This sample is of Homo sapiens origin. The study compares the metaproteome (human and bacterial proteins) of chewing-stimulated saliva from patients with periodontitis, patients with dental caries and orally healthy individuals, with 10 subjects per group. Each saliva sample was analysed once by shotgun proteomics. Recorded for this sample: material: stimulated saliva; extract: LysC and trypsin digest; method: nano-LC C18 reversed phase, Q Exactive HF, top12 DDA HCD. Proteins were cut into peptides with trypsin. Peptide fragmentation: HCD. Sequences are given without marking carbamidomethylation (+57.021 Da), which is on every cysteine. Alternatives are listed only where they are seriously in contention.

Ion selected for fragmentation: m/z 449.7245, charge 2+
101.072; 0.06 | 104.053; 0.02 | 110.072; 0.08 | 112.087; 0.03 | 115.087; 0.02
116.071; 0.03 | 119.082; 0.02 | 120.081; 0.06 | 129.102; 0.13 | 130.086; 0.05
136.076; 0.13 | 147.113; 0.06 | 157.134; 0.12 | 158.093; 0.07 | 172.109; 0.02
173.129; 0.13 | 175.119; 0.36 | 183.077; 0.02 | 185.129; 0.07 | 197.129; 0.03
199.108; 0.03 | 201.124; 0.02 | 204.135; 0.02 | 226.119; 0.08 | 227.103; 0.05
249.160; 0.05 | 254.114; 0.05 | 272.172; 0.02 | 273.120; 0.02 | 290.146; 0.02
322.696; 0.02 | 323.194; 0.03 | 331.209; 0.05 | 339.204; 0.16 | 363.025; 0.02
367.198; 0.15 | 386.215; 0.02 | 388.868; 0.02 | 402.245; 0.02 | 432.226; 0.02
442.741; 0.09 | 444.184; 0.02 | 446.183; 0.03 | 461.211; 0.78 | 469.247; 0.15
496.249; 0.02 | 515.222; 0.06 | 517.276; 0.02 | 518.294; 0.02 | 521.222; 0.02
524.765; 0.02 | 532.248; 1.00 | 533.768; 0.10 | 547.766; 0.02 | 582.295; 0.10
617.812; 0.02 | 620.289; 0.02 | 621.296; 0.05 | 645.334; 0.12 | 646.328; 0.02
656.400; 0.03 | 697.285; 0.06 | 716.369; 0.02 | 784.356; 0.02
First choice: (-17.03)-QAALAGNDR
Chance of being right: 99%
Calculated monoisotopic mass: 897.4304 Da; Mass error: +4.5 ppm; Matched intensity: 63%; Backbone bonds with an ion: 6 of 8; Protein match: Golgi membrane protein 1 (GOLM1, Q8NBJ4); Observed mass: 897.434 Da; Order not fixed by the main ion series: Q1-A2, G6-N7
Peak labels: 175.119 is y1, 290.146 is y2, 461.211 is y4, 532.248 is y5, 645.334 is y6, 716.369 is y7, 183.077 is b2, 254.114 is b3, 367.198 is b4, 158.093 is y1-NH3, 273.120 is y2-NH3, 444.184 is y4-NH3, 515.222 is y5-NH3, 226.119 is a3, 339.204 is a4, 157.134 is int. AL-CO, 185.129 is int. AL, 101.072 is imm. Q, 112.087 is imm. R-NH3